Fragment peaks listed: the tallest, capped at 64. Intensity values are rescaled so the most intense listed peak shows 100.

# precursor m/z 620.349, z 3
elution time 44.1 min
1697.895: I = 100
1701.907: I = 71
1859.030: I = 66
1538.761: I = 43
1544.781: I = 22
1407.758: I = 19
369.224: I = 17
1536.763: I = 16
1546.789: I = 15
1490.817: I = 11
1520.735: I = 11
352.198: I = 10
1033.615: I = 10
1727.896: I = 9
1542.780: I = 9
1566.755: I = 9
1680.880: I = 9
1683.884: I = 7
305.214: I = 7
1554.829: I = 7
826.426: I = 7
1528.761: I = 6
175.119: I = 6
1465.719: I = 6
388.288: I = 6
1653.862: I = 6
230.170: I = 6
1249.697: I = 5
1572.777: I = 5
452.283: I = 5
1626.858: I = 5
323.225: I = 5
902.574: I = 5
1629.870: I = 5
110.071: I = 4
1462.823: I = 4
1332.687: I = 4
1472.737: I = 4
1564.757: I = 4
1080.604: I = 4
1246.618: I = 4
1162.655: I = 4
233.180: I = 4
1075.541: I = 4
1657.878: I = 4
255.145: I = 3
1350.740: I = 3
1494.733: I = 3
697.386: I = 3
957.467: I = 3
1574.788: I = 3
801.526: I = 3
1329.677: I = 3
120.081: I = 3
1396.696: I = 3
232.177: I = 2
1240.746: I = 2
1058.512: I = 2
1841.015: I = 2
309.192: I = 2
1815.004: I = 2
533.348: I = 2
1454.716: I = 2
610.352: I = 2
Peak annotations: y_1 (175.119), y_3 (369.224), y_4 (801.526), y_5 (902.574), y_6 (1033.615), y_7 (1162.655), y_8 (1249.697), y_9 (1350.740), y_10 (1407.758), b_1 (452.283), b_3 (610.352), b_4 (697.386), b_5 (826.426), b_6 (957.467), b_7 (1058.512), b_8 (1490.817), y_2-NH3 (255.145), y_3-NH3 (352.198), a_8 (1462.823), precursor (1859.030), imm(F) (120.081), whole tag (305.214)
What it could be:
#1 [+304.2071]-FGTSEMTK[+304.2071]PPR (very high, 99%)
Mods: a TMTpro tag on the N-terminus and a TMTpro tag on K8
Formula: C70[13C]14H137N17[15N]4O23S
Calculated mass: 1858.0268 Da
Share of listed intensity explained: 31%
Backbone bonds with an ion: 9 of 10
From protein: E3 SUMO-protein ligase RanBP2 (Ranbp2, A0A8I5YC36)
Organism: Rattus norvegicus
Order not shown by the fragments: none

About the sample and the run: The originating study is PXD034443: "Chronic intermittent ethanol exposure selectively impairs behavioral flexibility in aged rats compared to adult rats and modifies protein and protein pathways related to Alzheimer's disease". Sample from Rattus norvegicus. Experimental condition: material: hippocampus; time: aged (70 weeks old at start); tmt mix: ethanol gavage and water gavage rats; fraction: 12. Protein digestion was performed with trypsin. Acquisition was done on Q Exactive HF.